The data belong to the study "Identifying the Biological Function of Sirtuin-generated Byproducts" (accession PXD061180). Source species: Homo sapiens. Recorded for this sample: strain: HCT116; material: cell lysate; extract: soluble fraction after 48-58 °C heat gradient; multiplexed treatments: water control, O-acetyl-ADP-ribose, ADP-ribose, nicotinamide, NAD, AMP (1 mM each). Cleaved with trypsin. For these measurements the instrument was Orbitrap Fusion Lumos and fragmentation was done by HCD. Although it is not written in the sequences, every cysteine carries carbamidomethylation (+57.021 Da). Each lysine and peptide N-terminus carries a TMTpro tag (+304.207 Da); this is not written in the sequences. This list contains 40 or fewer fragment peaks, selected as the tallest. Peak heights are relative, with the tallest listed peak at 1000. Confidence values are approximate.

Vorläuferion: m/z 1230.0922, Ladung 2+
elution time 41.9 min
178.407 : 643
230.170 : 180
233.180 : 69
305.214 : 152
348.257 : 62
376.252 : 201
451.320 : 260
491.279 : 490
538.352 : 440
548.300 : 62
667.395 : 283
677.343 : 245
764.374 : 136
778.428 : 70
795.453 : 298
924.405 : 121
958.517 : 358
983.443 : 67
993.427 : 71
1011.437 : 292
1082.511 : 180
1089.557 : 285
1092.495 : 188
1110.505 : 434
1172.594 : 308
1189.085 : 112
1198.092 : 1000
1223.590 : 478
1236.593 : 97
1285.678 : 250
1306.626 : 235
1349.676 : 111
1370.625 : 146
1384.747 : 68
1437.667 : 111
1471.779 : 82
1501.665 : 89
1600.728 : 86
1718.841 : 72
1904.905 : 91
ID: ADGESCSVLM[Oxidation]MYQESK 99%
Modified residues: oxidation on M10
Formula: C90[13C]14H169N21[15N]4O36S3
Monoisotopic mass: 2458.1675 Da
Mass error: +0.9 ppm
Share of listed intensity explained: 89%
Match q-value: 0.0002
Protein: Antithrombin-III (SERPINC1, P41361)
Protein positions: 275-290
Taxon: Bos taurus
Fragment matches: 451.320 (y(1)); 538.352 (y(2)); 667.395 (y(3)); 795.453 (y(4)); 958.517 (y(5)); 1089.557 (y(6)); 1236.593 (y(7)); 1349.676 (y(8)); 376.252 (b(1)); 491.279 (b(2)); 548.300 (b(3)); 677.343 (b(4)); 764.374 (b(5)); 924.405 (b(6)); 1011.437 (b(7)); 1110.505 (b(8)); 1223.590 (b(9)); 1370.625 (b(10)); 1501.665 (b(11)); 778.428 (y(4)-17); 1172.594 (y(7)-64); 1285.678 (y(8)-64); 1384.747 (y(9)-64); 1471.779 (y(10)-64); 1718.841 (y(12)-64); 1904.905 (y(14)-64); 993.427 (b(7)-18); 1092.495 (b(8)-18); 1306.626 (b(10)-64); 1437.667 (b(11)-64); 1600.728 (b(12)-64); 348.257 (a(1)); 983.443 (a(7)); 1082.511 (a(8)); 1198.092 (p-64^2+); 305.214 (tag ion)